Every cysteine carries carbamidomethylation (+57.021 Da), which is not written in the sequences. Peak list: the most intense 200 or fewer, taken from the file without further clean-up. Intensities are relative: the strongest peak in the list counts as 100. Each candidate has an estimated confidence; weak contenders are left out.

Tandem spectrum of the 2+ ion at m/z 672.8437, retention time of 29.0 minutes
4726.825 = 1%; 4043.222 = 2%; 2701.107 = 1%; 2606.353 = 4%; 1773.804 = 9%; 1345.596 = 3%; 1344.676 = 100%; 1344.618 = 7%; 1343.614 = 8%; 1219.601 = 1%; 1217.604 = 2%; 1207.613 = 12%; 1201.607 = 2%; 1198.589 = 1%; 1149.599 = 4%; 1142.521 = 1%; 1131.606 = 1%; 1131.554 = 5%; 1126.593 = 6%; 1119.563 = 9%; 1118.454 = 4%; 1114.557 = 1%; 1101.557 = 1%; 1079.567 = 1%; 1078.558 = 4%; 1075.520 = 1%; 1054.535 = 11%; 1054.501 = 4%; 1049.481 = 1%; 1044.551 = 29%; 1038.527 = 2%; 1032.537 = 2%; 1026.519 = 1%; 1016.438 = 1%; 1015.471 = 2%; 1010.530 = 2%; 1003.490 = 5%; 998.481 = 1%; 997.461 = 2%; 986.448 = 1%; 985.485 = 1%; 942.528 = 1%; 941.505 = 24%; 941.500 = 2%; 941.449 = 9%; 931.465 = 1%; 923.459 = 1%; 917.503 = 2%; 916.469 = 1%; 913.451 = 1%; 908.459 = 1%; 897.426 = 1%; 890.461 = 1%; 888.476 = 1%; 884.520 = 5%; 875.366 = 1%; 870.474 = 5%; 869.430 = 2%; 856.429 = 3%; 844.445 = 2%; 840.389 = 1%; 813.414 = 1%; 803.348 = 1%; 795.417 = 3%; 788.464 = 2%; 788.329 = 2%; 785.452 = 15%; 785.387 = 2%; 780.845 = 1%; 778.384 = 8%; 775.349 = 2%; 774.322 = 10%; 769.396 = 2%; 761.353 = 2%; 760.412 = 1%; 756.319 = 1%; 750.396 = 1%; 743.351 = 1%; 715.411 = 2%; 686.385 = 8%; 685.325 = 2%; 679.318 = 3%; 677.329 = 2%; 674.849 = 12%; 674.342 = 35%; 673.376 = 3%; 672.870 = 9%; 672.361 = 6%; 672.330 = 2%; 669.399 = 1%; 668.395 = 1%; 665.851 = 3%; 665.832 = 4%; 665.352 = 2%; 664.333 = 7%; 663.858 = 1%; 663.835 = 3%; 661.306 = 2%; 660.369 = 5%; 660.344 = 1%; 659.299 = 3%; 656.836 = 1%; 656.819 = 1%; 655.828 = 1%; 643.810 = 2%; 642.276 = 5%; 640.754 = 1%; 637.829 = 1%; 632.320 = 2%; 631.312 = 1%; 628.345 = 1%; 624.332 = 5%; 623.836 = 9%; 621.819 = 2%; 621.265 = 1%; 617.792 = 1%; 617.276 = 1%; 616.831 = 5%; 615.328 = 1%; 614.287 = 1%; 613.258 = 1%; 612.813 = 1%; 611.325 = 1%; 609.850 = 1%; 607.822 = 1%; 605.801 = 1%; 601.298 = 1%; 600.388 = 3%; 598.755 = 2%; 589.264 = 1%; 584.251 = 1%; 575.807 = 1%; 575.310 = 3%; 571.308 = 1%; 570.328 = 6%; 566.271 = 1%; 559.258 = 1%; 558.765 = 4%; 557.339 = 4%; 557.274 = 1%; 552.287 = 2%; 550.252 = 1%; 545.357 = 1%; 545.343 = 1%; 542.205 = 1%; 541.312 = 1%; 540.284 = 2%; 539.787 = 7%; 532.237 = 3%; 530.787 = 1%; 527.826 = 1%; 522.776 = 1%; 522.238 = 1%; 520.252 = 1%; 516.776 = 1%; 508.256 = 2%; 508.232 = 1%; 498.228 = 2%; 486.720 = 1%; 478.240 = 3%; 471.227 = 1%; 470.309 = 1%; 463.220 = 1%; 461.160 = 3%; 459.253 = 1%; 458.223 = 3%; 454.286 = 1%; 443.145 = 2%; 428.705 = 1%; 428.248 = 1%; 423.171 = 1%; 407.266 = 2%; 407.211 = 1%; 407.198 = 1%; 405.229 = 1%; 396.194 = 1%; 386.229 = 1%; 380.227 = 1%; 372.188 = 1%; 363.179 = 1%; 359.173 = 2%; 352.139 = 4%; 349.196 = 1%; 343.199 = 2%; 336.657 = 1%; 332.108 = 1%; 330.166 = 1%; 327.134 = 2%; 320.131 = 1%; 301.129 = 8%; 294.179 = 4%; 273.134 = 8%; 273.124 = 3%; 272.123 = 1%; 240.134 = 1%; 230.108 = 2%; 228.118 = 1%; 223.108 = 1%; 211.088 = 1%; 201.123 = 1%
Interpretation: HYCVVESPVVR (confident)
Mods: only the fixed ones
Molecular formula: C59H93N17O17S
Bond coverage: 8 of 10
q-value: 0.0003
Peak assignments: 273.134 is a2; 301.129 is b2; 359.173 is internal-CVV; 423.171 is internal-YCV; 443.145 is b3-H2O; 461.160 is b3; 470.309 is y4; 486.720 is b8++; 522.238 is internal-YCVV; 522.776 is y9++; 557.339 is y5; 659.299 is b5; 663.835 is precursor-H2O++; 664.333 is precursor-NH3++; 686.385 is y6; 785.452 is y7; 788.329 is b6; 875.366 is b7; 884.520 is y8; 1044.551 is y9; 1207.613 is y10; 1344.676 is precursor

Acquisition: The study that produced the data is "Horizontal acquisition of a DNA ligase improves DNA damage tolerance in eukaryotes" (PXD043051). Sample from Adineta vaga. Recorded for this sample: material: whole animal soluble protein extract. The peptides come from proteins digested with trypsin. The mass spectrometer was timsTOF Pro.